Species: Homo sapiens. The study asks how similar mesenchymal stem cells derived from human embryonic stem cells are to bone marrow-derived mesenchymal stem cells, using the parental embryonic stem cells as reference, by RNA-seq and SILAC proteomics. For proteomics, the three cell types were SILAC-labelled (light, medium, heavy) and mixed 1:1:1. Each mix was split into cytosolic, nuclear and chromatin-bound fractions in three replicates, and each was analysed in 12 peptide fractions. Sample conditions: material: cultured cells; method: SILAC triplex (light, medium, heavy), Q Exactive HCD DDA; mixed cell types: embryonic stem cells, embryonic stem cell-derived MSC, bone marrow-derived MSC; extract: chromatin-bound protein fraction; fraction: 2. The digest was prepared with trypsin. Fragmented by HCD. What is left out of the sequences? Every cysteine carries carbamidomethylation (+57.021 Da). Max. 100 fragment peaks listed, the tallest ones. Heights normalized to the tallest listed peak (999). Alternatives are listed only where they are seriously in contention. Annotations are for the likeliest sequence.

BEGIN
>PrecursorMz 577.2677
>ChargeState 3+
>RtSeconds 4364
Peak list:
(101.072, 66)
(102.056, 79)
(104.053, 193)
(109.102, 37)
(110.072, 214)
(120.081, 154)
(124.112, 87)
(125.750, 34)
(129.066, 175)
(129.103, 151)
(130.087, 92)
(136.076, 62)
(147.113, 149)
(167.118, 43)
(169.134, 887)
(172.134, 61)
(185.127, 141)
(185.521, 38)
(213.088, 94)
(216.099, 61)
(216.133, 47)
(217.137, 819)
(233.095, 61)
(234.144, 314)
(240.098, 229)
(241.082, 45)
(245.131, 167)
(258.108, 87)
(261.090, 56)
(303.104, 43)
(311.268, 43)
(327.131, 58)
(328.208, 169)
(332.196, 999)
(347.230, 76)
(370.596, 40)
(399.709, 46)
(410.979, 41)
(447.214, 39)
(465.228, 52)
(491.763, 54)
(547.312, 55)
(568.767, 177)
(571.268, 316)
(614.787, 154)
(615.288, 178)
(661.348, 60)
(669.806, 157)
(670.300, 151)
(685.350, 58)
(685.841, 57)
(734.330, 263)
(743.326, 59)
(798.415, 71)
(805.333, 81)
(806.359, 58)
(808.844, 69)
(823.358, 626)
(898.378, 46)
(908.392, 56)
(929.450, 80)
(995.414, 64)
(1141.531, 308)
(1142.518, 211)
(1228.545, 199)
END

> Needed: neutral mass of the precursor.
1728.781 Da, where the mass equals 3 times (m/z − 1.00728).

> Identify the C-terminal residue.
Lysine (K)

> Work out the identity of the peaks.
{"y1 +K": 147.113, "y2 +S": 234.144, "y3 +I": 347.230, "y5 +AE": 547.312, "y6 +N": 661.348, "y7 +H": 798.415, "y7++": 399.709, "y8 +M": 929.450, "y8++": 465.228, "y10 +PD": 1141.531, "y10++": 571.268, "y11 +S": 1228.545, "y11++": 614.787, "y13++ +EQ": 743.326, "y14++ +M": 808.844, "b2 +IM": 245.131, "y1-H2O": 129.103, "y1-NH3": 130.087, "y2-H2O": 216.133, "y12-H2O++": 669.806, "y12-NH3++": 670.300, "y13-H2O++": 734.330, "a2": 217.137, "PD internal": 213.088, "QS internal": 216.099, "ME-CO internal": 233.095, "EQ-H2O internal": 240.098, "EQ internal": 258.108, "ME internal": 261.090, "imm Q": 101.072, "imm E": 102.056, "imm M": 104.053, "imm H": 110.072, "y11++ iso1": 615.288}

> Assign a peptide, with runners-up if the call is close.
{"IMEQSPDMHNAEISK": "secure"}

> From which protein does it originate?
Transcription factor SOX-11 (SOX11, P35716), residues 67 to 81; number of other genes with the same peptide: 1.

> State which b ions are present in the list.
b2.

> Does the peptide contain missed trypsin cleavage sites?
There are none.